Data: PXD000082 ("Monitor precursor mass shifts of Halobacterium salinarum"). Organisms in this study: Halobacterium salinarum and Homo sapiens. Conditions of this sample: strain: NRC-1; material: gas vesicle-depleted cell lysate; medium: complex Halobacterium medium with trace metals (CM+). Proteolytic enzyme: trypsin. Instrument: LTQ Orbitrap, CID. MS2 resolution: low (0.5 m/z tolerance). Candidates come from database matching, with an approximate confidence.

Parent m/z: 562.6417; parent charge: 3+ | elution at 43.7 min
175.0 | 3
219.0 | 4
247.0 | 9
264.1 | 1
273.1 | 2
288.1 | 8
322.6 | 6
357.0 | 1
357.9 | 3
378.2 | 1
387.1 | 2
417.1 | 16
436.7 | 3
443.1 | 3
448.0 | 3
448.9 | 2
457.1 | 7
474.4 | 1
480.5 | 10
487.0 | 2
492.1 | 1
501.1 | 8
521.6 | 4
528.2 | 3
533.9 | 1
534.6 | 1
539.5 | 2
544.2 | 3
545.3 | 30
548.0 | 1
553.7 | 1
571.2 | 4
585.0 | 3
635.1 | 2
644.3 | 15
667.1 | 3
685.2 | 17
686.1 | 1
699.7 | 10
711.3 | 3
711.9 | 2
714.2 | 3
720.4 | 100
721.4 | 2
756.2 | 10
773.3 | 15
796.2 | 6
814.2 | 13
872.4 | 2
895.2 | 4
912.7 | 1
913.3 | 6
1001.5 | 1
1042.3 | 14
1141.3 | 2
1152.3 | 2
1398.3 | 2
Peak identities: 175.0: y_1, 288.1: y_2, 417.1: y_3, 545.3: y_4, 644.3: y_5, 322.6: y_5 2+, 773.3: y_6, 387.1: y_6 2+, 872.4: y_7, 436.7: y_7 2+, 1001.5: y_8, 501.1: y_8 2+, 720.4: y_12 2+, 247.0: b_2, 443.1: b_4, 685.2: b_6, 814.2: b_7, 913.3: b_8, 457.1: b_8 2+, 1042.3: b_9, 521.6: b_9 2+, 1141.3: b_10, 571.2: b_10 2+, 635.1: b_11 2+, 699.7: b_12 2+, 711.3: y_12-H2O 2+, 796.2: b_7-H2O, 219.0: a_2, 756.2: b_13 2+ or y_6-NH3, 686.1: b_6 iso1
Call: FVPVLEEVEVQELR - 0.99
Mods: none | Formula: C77H124N18O24 | Precursor mass error: -0.2 ppm | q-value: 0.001 | Taxon: Halobacterium salinarum | Precursor neutral mass: 1684.903 Da | Specificity: one end was not made by the enzyme | Order not shown by the fragments: F1-V2, P3-V4, L5-E6